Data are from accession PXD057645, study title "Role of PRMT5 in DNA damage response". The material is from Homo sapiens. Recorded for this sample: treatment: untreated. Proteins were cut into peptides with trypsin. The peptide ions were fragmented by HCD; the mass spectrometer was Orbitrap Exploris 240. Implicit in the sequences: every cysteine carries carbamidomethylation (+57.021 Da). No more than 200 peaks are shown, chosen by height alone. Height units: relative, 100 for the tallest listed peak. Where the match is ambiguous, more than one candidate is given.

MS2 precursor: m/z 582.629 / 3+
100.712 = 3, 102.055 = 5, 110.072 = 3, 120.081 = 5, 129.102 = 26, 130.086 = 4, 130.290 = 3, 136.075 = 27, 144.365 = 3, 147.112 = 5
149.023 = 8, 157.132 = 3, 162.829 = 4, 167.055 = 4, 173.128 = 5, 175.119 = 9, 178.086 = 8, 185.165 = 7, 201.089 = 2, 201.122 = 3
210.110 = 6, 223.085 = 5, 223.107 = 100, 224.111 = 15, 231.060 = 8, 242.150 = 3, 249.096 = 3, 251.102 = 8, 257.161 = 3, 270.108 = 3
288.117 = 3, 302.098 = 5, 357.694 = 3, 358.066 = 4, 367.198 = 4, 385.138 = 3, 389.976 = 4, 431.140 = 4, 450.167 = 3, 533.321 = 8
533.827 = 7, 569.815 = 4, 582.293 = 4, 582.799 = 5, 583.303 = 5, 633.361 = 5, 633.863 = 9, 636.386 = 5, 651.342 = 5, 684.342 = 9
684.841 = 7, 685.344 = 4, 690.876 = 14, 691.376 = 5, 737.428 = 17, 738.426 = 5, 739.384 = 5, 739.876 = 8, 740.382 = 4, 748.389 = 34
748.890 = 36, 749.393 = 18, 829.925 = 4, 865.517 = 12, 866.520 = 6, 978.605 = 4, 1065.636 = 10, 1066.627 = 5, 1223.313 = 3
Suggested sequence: SYDDAESLKTLRYGK [99%]
PTMs: none
Formula: C76H120N20O27
Bonds covered: 11 of 14
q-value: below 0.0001
Organism: Homo sapiens
Precursor neutral mass: 1744.865 Da
Residues the ladder does not order: A5-E6, L11-R12, Y13-G14
Peaks accounted for: 102.055 -> imm(E); 129.102 -> y1-H2O; 130.086 -> y1-NH3; 136.075 -> imm(Y); 147.112 -> y1; 173.128 -> internal SL-CO; 201.122 -> internal SL; 223.107 -> a2; 224.111 -> a2 isotope; 231.060 -> internal DD; 251.102 -> b2; 270.108 -> internal AES-H2O; 288.117 -> internal AES; 302.098 -> internal DDA; 367.198 -> y3; 431.140 -> internal DDAE; 533.321 -> y9^2; 533.827 -> y9^2 isotope; 633.361 -> y11^2; 636.386 -> y5; 690.876 -> y12^2; 691.376 -> y12^2 isotope; 737.428 -> y6; 738.426 -> y6 isotope; 739.384 -> y13-H2O^2; 739.876 -> y13-NH3^2; 740.382 -> y13-NH3^2 isotope; 748.389 -> y13^2; 748.890 -> y13^2 isotope; 749.393 -> y13^2 2nd isotope; 829.925 -> y14^2; 865.517 -> y7; 866.520 -> y7 isotope; 978.605 -> y8; 1065.636 -> y9